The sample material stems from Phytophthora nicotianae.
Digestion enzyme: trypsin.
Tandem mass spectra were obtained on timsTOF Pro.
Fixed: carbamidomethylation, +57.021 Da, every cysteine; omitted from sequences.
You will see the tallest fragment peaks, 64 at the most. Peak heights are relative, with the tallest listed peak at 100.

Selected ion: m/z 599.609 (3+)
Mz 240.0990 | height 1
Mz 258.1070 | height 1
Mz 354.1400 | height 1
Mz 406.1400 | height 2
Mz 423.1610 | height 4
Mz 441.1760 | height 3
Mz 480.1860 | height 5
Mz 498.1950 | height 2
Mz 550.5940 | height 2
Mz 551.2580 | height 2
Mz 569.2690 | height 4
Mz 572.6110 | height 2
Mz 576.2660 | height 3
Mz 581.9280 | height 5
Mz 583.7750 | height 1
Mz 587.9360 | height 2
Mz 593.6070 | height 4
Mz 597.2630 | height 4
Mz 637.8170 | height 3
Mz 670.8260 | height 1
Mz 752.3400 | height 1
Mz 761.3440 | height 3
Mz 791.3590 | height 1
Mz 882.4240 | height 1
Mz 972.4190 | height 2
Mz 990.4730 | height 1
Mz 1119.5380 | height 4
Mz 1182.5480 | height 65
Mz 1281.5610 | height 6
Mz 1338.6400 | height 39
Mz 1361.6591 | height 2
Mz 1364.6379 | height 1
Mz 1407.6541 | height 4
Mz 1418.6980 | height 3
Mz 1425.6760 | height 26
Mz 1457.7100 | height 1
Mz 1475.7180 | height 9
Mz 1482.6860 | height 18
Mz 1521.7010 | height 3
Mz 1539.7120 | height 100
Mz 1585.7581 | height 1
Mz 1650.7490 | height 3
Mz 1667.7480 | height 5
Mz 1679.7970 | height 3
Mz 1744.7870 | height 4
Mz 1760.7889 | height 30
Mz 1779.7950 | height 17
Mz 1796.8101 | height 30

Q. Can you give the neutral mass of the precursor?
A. M = (m/z − 1.00728) × 3 = 1795.805 Da.

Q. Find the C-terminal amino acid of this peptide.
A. That is lysine (K).

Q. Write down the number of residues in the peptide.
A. It contains 16 residues.

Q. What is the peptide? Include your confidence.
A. EQGGSGVPLDRDEYM[Oxidation]K (confidence 99%)

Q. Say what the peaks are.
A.
| m/z | ion |
|---|---|
| 240.0990 | b2-H2O |
| 258.1070 | b2 |
| 354.1400 | b4-H2O |
| 441.1760 | b5-H2O |
| 498.1950 | b6-H2O |
| 593.6070 | precursor-H2O+++ |
| 597.2630 | b7-H2O |
| 752.3400 | b14++ |
| 761.3440 | y14-H2O++ |
| 972.4190 | y7 |
| 1182.5480 | y9 |
| 1338.6400 | y11 |
| 1407.6541 | y12-H2O |
| 1418.6980 | y13-CH4SO |
| 1425.6760 | y12 |
| 1475.7180 | y14-CH4SO |
| 1482.6860 | y13 |
| 1521.7010 | y14-H2O |
| 1539.7120 | y14 |
| 1650.7490 | y15-NH3 |
| 1667.7480 | y15 |
| 1796.8101 | precursor |

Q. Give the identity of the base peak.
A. m/z 1539.7120 is assigned as y14, that is, the last 14 residues (GGSGVPLDRDEYMK), charge 1+.

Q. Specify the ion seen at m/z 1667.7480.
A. m/z 1667.7480 corresponds to y15, i.e. the last 15 residues (QGGSGVPLDRDEYMK), charge 1+.

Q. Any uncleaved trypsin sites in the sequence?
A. 1 altogether: after R11.

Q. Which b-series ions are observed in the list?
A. b2 and b14.